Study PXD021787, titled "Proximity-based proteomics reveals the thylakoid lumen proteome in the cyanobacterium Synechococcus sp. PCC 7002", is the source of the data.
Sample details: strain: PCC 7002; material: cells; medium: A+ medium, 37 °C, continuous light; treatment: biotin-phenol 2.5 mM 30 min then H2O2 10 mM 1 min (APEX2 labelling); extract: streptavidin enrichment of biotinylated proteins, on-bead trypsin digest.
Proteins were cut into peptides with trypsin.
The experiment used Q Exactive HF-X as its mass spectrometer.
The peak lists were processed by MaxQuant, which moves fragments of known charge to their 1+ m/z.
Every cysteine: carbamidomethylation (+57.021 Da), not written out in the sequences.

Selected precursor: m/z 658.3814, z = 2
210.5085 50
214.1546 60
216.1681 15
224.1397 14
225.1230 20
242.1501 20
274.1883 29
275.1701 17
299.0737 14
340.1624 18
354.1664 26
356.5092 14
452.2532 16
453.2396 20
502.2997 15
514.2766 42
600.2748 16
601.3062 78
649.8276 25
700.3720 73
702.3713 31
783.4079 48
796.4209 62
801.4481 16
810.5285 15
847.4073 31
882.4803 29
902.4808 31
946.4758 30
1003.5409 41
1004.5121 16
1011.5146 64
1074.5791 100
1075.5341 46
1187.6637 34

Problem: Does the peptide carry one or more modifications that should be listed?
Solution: Modifications to report: none.

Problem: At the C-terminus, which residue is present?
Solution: Residue: arginine (R).

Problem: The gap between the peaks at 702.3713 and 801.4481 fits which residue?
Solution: The match is valine (V): gap 99.0768, residue mass 99.0684.

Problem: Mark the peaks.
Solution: 274.19 -> y2+, 502.30 -> y4+, 702.37 -> y6+, 801.45 -> y7+, 1003.54 -> y9+, 1074.58 -> y10+, 1187.66 -> y11+

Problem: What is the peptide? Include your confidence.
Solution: KIATTVAEVEVR
Estimated confidence: firm
Other possibilities: none close